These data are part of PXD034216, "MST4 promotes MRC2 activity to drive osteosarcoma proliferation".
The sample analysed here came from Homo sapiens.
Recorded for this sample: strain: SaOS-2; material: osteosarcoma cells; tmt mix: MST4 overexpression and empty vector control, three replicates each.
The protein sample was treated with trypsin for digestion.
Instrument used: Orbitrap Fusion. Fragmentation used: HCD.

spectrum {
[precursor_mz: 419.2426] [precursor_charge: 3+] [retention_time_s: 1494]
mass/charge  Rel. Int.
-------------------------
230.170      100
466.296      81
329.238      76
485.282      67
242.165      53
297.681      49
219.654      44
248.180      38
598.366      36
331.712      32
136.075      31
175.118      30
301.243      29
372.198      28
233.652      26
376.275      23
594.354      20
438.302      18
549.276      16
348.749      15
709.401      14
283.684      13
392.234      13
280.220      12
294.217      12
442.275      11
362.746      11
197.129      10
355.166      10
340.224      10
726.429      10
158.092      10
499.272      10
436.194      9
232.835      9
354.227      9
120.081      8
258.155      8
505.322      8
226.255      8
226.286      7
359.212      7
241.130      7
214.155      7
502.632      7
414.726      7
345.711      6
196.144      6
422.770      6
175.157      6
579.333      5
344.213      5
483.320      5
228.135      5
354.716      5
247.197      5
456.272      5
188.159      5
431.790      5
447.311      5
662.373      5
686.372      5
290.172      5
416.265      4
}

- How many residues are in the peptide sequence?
  Peptide length = 8 residues.

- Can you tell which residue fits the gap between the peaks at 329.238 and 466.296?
  gap=137.058; residue=histidine (H); residue mass=137.059

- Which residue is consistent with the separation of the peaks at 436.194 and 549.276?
  A difference of 113.082 is observed; it matches leucine or isoleucine (L/I), residue mass 113.084.

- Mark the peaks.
  y1-NH3 at 158.092, y1 at 175.118, cleaved tag at 230.170, b2^2+ at 233.652, y2-CH4SO at 258.155, b3^2+ at 297.681, a1 at 301.243, b1 at 329.238, b4-NH3^2+ at 345.711, b4^2+ at 354.227, y3-CH4SO at 372.198, y3 at 436.194, a2 at 438.302, b2 at 466.296, y4-CH4SO at 485.282, y4 at 549.276, b3 at 594.354, y5-CH4SO at 598.366, y6-CH4SO at 726.429

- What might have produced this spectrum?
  {"[TMT6plex]-VHQILNM[Oxidation]R": 0.99}